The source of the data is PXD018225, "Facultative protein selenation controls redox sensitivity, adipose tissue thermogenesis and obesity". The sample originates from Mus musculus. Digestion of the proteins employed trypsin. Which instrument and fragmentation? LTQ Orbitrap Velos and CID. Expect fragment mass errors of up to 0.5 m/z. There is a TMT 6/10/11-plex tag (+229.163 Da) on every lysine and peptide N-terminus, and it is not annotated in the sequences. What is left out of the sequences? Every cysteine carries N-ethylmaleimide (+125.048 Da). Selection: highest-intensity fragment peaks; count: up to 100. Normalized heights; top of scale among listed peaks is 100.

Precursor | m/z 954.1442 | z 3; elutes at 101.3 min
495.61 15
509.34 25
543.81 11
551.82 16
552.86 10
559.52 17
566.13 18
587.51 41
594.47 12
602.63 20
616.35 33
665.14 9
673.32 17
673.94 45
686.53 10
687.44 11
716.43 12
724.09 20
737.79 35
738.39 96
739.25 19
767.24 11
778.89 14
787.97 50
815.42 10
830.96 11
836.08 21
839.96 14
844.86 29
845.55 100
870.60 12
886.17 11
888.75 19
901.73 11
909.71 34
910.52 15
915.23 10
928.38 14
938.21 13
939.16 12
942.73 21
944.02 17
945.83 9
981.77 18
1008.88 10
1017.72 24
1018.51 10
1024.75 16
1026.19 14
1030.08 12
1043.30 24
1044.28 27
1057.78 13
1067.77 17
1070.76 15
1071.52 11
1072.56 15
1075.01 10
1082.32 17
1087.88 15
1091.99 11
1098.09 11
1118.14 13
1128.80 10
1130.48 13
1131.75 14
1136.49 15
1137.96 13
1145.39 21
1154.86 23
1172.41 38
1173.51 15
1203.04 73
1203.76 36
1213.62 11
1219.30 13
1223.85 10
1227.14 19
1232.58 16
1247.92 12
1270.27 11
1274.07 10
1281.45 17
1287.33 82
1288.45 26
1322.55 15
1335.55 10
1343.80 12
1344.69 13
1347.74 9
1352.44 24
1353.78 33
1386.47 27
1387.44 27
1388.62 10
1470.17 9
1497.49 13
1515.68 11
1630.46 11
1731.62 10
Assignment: KPWFLTNEVDECENYFSR, probability 99%
Modified residues: only the fixed ones
Share of listed intensity explained: 30%
Bonds covered: 10 of 17
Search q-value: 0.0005
Source protein: NAD-capped RNA hydrolase NUDT12 (Nudt12, Q9DCN1)
Position in protein: 106-123
Order not fixed by the main ion series: P2-W3, L5-T6, C12-S17
Explained peaks:
- y7, 1043.30
- y8, 1172.41
- y9, 1287.33
- y10, 1386.47
- y11, 1515.68
- b1, 587.51
- b3, 870.60
- b4, 1017.72
- b4 2+, 509.34
- b6 2+, 616.35
- b7 2+, 673.32
- b8 2+, 738.39
- b10 2+, 844.86
- b11 2+, 909.71
- b17 2+, 1343.80
- b6-H2O, 1213.62
- y6 or y12 2+, 815.42
- y8 isotope, 1173.51
- y9 isotope, 1288.45
- y10 isotope, 1387.44